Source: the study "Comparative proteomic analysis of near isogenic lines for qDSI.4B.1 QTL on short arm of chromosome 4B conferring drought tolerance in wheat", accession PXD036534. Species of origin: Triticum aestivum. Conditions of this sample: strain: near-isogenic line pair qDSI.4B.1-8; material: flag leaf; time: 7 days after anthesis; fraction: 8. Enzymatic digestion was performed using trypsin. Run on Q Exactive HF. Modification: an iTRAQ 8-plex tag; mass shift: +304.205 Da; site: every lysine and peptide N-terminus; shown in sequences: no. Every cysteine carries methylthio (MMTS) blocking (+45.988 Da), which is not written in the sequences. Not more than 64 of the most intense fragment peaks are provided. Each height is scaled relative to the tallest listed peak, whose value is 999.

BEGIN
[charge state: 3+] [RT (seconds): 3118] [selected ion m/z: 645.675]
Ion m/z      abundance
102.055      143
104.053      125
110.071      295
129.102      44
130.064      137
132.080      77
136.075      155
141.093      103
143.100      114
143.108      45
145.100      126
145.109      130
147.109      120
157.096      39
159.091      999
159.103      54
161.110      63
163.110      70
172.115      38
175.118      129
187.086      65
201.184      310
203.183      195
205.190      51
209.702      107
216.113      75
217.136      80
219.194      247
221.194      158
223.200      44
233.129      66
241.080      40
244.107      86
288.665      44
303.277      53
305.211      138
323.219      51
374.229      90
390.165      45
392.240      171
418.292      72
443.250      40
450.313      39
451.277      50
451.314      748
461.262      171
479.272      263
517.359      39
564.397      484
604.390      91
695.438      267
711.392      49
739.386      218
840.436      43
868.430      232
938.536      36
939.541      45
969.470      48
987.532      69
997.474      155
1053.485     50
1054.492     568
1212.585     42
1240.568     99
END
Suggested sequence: SSPYEEGWMIK - very high, 99%
Intensity explained: 59%
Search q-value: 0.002
Order not fixed by the main ion series: P3-Y4
Fragment assignments: imm. W (159.091), y1 (451.314), b7 (1054.492), y2 (564.397), y3 (695.438), b2 (479.272), b5 (868.430), b4 (739.386), b1 (392.240), b2-H2O (461.262), imm. Y (136.075), b6 (997.474), imm. E (102.055), intact tag (305.211), imm. M (104.053), b8 (1240.568), GW internal (244.107), GW-CO internal (216.113), a2 (451.277), a4 (711.392), a6 (969.470), PYE internal (390.165), a5 (840.436), y5 (938.536)